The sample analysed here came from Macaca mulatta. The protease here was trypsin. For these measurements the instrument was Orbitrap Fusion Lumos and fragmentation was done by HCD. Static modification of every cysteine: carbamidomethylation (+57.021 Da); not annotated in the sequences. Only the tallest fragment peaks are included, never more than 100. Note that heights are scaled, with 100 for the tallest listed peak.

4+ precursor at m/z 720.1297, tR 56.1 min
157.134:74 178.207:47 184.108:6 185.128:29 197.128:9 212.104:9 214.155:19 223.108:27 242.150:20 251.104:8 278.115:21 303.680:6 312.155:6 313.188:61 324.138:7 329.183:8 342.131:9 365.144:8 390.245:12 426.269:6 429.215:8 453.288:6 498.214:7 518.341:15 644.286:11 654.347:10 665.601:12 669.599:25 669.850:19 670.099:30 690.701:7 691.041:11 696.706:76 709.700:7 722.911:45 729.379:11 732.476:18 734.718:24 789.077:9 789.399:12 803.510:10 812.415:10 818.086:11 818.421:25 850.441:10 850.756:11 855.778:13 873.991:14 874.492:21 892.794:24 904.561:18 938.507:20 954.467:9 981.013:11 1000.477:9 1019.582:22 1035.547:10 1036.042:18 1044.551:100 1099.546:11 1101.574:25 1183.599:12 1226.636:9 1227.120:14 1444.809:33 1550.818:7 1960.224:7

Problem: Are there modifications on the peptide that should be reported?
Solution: Modifications to report: none.

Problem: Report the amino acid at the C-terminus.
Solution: It is lysine (K).

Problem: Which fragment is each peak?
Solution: 157.13 a(2); 184.11 int. NP-CO; 185.13 b(2); 212.10 int. NP; 214.16 int. IQ-CO; 223.11 int. SY-CO; 242.15 int. IQ; 251.10 int. SY; 278.12 int. YN; 313.19 b(3); 329.18 int. QLS; 342.13 int. PDE; 365.14 int. SYN; 390.25 y(3); 426.27 b(4); 518.34 y(4); 644.29 int. PDESSK; 696.71 y(19)^3+; 722.91 y(13)^2+; 732.48 y(6); 734.72 y(20)^3+; 789.08 y(21)^3+; 803.51 y(7); 818.09 y(22)^3+; 818.42 y(22)^3+ iso1; 855.78 y(23)^3+; 873.99 y(16)^2+; 874.49 y(16)^2+ iso1; 904.56 y(8); 938.51 y(17)^2+; 1019.58 y(9); 1035.55 y(19)-H2O^2+; 1036.04 y(19)-NH3^2+; 1044.55 y(19)^2+; 1101.57 y(20)^2+; 1226.64 y(22)^2+; 1444.81 y(13)

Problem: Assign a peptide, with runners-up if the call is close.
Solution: AIQLSYNPDESSKPNTIDTATLKSRK
Assignment confidence: 99%
Alternative assignments: nothing close